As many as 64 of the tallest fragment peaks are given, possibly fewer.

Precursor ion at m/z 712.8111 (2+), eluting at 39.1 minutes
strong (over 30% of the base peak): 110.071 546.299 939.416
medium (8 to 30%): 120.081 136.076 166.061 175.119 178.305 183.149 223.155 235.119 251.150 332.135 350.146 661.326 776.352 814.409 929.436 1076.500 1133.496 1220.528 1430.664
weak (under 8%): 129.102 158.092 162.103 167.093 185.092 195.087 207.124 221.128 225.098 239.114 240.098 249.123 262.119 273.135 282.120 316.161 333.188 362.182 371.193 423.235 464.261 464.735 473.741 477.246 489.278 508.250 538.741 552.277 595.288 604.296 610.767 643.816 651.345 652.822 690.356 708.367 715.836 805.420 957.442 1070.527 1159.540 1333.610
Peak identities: y1 = 175.119, y3 = 423.235, y4 = 552.277, y5 = 651.345, y6 = 814.409, y7 = 929.436, y8 = 1076.500, y1-17 = 158.092, y9-64 = 1159.540, Imm-F = 120.081, Imm-Y = 136.076
Candidate sequences:
- NSM(+15.99)FDYVEFTR (99%)
PTMs: oxidation on M3
Elemental formula: C63H89N15O21S
Calculated monoisotopic mass: 1423.6078 Da
Precursor error: -0.1 ppm
Share of listed intensity explained: 18%
Bonds covered: 7 of 10
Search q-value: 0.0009
Measured neutral mass: 1423.608 Da
Probable co-eluting peptide: DPHLEQLSHTFNPLSGHYDDGGVSAR, 4+, precursor 713.09. Ions: y3 = 333.188, b3 = 350.146, y5 = 489.278, y6 = 546.299, y7 = 661.326, y8 = 776.352, y9 = 939.416, y11 = 1133.496, y12 = 1220.528, y13 = 1333.610, y14 = 1430.664

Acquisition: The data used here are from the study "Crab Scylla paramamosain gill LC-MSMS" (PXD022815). Species of origin: Scylla paramamosain. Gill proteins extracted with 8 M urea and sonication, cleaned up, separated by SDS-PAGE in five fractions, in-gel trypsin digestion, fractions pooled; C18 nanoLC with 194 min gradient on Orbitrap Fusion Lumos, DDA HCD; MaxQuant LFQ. The peptides come from proteins digested with trypsin. For these measurements the instrument was Orbitrap Fusion Lumos and fragmentation was done by HCD.